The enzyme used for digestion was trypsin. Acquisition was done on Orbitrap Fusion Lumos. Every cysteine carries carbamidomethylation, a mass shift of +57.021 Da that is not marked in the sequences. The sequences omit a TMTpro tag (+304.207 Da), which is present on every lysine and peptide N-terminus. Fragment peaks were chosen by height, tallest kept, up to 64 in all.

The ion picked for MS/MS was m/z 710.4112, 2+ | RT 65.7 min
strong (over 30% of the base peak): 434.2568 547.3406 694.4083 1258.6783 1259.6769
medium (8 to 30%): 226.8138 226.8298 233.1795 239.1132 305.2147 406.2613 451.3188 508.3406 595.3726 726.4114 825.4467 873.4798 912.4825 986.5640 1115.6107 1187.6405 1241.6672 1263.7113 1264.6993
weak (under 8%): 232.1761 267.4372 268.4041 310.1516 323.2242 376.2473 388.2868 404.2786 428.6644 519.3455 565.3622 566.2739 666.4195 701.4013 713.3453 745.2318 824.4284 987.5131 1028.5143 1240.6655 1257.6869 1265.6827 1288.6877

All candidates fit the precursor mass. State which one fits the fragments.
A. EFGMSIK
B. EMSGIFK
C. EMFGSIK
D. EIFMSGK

D; EIFMSGK. Series b and y, matched ions: 3 for A, 3 for B, 3 for C and 11 for D.

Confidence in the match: 0.99
Fragment annotation: 451.3188 y1, 508.3406 y2, 595.3726 y3, 726.4114 y4, 873.4798 y5, 986.5640 y6, 434.2568 b1, 547.3406 b2, 694.4083 b3, 825.4467 b4, 912.4825 b5, 406.2613 a1, 519.3455 a2, 666.4195 a3, 701.4013 prec-H2O²⁺, 305.2147 cleaved tag